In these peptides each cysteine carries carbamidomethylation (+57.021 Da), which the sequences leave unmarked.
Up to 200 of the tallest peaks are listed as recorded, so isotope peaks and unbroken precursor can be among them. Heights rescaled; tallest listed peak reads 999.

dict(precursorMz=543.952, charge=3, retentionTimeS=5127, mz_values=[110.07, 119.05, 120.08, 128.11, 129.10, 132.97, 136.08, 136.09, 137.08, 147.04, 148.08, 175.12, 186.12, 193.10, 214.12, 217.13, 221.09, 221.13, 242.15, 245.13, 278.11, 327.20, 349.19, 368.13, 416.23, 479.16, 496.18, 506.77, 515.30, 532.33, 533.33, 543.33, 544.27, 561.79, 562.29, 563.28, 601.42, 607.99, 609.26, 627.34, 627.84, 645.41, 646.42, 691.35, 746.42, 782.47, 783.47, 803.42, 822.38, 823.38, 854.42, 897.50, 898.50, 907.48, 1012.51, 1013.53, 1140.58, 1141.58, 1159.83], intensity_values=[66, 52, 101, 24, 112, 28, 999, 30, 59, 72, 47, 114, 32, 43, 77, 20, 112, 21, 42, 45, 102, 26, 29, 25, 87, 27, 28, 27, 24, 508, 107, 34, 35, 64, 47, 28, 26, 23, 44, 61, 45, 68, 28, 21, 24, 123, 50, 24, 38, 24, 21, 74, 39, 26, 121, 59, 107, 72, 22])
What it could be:
- YGGVIQDDHIPFLR (confident)
Modifications: none
Molecular formula: C75H112N20O21
Intensity explained: 77%
Bond coverage: 10 of 13
From protein: Glutaminyl-peptide cyclotransferase (QPCT, Q16769)
Taxon: Homo sapiens
Specificity: one end was not made by the enzyme
Residues the ladder does not order: Y1-G2, P11-L13
Peak labels: 175.12 y1 | 532.33 y4 | 645.41 y5 | 782.47 y6 | 897.50 y7 | 1012.51 y8 | 506.77 y8 2+ | 1140.58 y9 | 627.34 y10 2+ | 221.09 b2 | 278.11 b3 | 136.09 y2-NH3 2+ | 515.30 y4-NH3 | 561.79 y9-H2O 2+ | 193.10 a2 | 214.12 GGV internal | 217.13 PF-CO internal | 242.15 IQ internal | 245.13 PF internal | 327.20 GGVI internal | 496.18 QDDH internal | 110.07 immonium H | 120.08 immonium F | 136.08 immonium Y | 137.08 immonium Y isotope | 533.33 y4 isotope | 562.29 y9-H2O 2+ isotope | 627.84 y10 2+ isotope | 646.42 y5 isotope | 783.47 y6 isotope | 898.50 y7 isotope | 1141.58 y9 isotope

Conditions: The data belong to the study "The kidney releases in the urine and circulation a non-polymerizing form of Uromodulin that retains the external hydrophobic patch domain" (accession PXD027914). The biological source of the sample is Homo sapiens. Protein digestion was performed with trypsin. The technique used to fragment the peptides was HCD.